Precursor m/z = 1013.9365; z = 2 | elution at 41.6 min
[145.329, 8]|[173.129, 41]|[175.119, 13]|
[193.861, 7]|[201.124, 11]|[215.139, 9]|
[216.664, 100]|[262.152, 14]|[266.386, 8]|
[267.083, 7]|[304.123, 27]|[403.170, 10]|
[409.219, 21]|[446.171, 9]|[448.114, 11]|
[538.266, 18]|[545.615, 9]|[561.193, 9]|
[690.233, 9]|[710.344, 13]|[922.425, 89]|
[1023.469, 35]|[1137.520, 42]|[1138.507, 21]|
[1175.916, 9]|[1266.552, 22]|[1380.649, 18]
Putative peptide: TVDDGC[Carbamidomethyl]LENTPDTAEFSR
Posterior probability: 99%
Formula: C82H127N23O35S
Explained intensity: 58%
Cleavages seen: 10 of 17
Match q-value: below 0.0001
Source protein: Neuroendocrine protein 7B2 (SCG5, A0A3S5ZPW1)
Location: 137-154
Taxon: Bos taurus
Observed mass: 2025.858 Da
Order not fixed by the main ion series: T1-V2, D3-L7, P11-D12, T13-A14
Assignments:
a2	173.129
y1	175.119
b2	201.124
y2	262.152
y3	409.219
int(DGC[Carbamidomethyl]L)	446.171
int(DDGC[Carbamidomethyl])	448.114
y4	538.266
y6	710.344
y8	922.425
y9	1023.469
y10	1137.520
y11	1266.552

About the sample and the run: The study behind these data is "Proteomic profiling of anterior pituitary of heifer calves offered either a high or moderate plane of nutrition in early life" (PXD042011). Taxonomy: Bos taurus. The sample: material: anterior pituitary; time: 21 weeks of age. The protease used was trypsin. Instrument: Q Exactive HF, HCD.